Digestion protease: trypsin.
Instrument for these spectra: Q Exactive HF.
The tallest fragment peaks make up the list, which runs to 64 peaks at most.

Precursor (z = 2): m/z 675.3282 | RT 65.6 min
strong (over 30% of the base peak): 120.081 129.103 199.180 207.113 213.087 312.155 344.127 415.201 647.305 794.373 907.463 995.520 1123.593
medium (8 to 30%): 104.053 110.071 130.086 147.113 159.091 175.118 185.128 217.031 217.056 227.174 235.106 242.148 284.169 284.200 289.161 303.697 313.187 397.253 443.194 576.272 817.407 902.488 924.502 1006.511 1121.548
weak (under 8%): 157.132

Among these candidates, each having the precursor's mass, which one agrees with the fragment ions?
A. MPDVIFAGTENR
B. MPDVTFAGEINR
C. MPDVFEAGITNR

Final answer: A, MPDVIFAGTENR. The b and y ion matches total 9 for A, 6 for B and 6 for C.

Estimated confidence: very high
Ion assignments: 794.37 [y7], 907.46 [y8], 647.31 [y6], 120.08 [Imm-F], 312.16 [internal-PDV], 344.13 [b3], 415.20 [a4], 443.19 [b4], 576.27 [y5], 1121.55 [y10], 104.05 [Imm-M], 289.16 [y2], 175.12 [y1]